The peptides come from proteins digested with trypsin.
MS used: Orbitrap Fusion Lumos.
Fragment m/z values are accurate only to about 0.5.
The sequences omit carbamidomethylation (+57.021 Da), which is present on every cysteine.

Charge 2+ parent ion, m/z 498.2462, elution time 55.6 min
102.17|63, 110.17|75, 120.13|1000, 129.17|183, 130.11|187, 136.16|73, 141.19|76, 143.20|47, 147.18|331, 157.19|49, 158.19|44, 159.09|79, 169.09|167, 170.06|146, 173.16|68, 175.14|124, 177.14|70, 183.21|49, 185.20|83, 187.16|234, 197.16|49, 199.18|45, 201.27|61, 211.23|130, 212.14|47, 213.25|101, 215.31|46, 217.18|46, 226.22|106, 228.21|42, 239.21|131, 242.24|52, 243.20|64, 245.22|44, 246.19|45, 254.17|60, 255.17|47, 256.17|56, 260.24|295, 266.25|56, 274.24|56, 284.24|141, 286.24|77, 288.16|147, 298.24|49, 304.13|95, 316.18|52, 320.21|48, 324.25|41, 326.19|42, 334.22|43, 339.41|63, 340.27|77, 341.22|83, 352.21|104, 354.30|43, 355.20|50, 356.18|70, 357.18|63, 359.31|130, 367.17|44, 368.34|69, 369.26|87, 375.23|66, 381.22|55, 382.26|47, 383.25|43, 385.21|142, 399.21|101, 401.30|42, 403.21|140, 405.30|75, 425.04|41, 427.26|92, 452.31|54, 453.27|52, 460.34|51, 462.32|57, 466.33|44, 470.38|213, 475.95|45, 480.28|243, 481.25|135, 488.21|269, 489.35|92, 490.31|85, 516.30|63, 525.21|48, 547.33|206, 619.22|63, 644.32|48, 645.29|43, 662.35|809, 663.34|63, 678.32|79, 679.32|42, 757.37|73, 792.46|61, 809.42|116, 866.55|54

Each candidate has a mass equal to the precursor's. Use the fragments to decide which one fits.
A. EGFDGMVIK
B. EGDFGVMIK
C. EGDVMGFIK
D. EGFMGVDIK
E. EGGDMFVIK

Best fit: A
b and y ions matched to peaks: 13 for A, 10 for B, 8 for C, 10 for D and 8 for E.

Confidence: near certain
Marked peaks: 147.18 is y1, 260.24 is y2, 359.31 is y3, 490.31 is y4, 547.33 is y5, 662.35 is y6, 809.42 is y7, 866.55 is y8, 187.16 is b2, 334.22 is b3, 129.17 is y1-H2O, 130.11 is y1-NH3, 242.24 is y2-H2O, 243.20 is y2-NH3, 341.22 is y3-H2O, 792.46 is y7-NH3, 169.09 is b2-H2O, 316.18 is b3-H2O, 488.21 is b5-H2O, 619.22 is b6-H2O, 102.17 is a1, 159.09 is a2, 120.13 is immonium F, 663.34 is y6+i